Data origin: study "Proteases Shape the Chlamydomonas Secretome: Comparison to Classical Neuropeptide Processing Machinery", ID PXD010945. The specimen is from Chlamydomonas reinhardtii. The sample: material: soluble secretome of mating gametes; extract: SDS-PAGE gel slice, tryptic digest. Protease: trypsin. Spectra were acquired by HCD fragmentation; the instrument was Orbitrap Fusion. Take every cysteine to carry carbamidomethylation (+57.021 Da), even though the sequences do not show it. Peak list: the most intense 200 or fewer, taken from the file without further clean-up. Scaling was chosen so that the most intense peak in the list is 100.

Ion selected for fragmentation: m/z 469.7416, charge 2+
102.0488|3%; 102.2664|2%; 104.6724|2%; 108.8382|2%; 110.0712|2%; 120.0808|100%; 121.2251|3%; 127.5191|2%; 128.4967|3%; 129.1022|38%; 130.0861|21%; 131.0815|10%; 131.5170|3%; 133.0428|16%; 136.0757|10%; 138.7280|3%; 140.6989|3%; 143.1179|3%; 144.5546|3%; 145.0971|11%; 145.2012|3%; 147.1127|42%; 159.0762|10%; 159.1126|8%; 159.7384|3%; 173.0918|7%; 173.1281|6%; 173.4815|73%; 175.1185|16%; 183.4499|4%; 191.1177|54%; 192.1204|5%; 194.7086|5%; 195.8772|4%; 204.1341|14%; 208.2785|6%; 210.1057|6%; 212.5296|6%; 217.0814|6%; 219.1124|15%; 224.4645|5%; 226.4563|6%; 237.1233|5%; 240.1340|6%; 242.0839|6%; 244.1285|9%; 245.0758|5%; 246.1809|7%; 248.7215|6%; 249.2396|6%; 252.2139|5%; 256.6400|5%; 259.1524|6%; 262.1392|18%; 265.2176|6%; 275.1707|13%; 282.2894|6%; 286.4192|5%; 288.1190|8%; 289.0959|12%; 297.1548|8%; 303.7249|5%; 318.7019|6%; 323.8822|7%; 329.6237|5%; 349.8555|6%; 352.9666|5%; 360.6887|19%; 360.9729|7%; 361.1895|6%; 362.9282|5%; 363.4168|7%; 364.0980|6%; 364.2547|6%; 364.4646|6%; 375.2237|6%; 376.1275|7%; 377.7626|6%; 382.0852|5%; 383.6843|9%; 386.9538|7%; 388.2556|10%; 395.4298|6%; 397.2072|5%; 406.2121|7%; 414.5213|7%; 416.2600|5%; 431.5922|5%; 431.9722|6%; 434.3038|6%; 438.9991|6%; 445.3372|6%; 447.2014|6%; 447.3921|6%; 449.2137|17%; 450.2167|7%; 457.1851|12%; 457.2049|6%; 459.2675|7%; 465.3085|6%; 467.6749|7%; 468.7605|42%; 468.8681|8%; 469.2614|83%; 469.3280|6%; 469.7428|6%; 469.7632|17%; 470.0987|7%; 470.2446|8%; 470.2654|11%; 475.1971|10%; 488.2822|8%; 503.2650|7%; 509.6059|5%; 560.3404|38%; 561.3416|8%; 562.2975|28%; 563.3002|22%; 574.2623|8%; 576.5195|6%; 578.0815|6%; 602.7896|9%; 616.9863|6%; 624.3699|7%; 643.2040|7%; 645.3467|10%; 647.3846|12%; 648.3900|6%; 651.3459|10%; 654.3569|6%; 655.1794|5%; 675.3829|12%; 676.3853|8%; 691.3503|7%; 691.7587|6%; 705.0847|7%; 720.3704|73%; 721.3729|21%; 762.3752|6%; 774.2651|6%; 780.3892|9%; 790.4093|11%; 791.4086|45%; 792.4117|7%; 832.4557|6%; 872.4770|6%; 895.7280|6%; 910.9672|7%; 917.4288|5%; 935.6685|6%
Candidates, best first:
* FACGASVVK: almost certain, 98%
Modifications: only the fixed ones; Theoretical neutral mass: 937.4691 Da; Mass error: -0.5 ppm; Share of listed intensity explained: 33%; Taxon: Chlamydomonas reinhardtii
Fragment assignments: 120.0808 immonium F, 720.3704 y7, 191.1177 a2, 791.4086 y8, 147.1127 y1, 560.3404 y6, 129.1022 y1-18, 130.0861 y1-17, 721.3729 y7 13C, 360.6887 y7^2, 133.0428 immonium C(cam), 219.1124 b2, 289.0959 int(ACG), 561.3416 y6 13C, 792.4117 y8 13C, 246.1809 y2, 376.1275 int(CGAS), 469.7428 precursor^2, 361.1895 y7^2 13C, 192.1204 a2 13C
Apparently also in the isolation window: RYELIDK (2+), giving 262.1392 y2, 375.2237 y3, 449.2137 b3, 562.2975 b4, 675.3829 b5, 790.4093 b6